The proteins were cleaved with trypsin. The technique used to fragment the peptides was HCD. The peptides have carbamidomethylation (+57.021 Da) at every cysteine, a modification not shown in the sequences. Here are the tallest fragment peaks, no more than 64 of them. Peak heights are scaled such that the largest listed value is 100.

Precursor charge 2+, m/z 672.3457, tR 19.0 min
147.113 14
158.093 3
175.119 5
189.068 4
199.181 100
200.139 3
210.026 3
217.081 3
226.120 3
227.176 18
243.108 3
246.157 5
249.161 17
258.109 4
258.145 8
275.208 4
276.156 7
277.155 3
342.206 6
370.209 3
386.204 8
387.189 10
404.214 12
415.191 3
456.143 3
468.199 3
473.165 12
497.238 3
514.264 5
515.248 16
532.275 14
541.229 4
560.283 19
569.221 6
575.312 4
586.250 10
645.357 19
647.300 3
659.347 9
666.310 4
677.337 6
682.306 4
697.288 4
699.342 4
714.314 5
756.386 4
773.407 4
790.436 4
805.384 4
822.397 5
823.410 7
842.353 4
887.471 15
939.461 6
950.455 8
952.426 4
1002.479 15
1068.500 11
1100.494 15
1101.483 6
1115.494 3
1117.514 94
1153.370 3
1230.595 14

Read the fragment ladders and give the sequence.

The neutral mass of the precursor (m/z 672.3457, 2+) is 1342.677 Da.

The y ladder begins at 19.018 (water plus a proton) and is read from the C-terminus:
y1 147.113: +128.095 = K
y2 276.156: +129.043 = E
y3 404.214: +128.058 = Q
y4 532.275: +128.061 = Q
y5 645.357: +113.082 = L/I
y6 773.407: +128.050 = Q
y8 1002.479: +229.072 = maybe D + N; order not shown
y9 1117.514: +115.035 = D
y10 1230.595: +113.081 = L/I
Gap between the last y ion and the whole peptide (MH+): 113.09 = L/I

b ions in order from the N-terminus, measured from a proton (1.007):
b2 227.176: +226.169 = possibly L/I + L/I
b3 342.206: +115.030 = D

Together the steps give LLD[229.072]QLQQEK, with each open stretch written as its mass. Read L as L or I.

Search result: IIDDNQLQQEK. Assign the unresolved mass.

- DN: calculated 229.070, observed 229.072
Calculated mass 1342.673 Da; observed 1342.677 Da.

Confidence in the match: 99%
Explained peaks:
mz,ion
147.113,y1
199.181,a2
227.176,b2
243.108,int NQ
258.109,int QE
258.145,y2-H2O
276.156,y2
342.206,b3
370.209,int QLQ
386.204,y3-H2O
387.189,y3-NH3
404.214,y3
473.165,int DDNQ
514.264,y4-H2O
515.248,y4-NH3
532.275,y4
645.357,y5
682.306,b6-NH3
756.386,y6-NH3
773.407,y6
1002.479,y8
1100.494,y9-NH3
1117.514,y9
1230.595,y10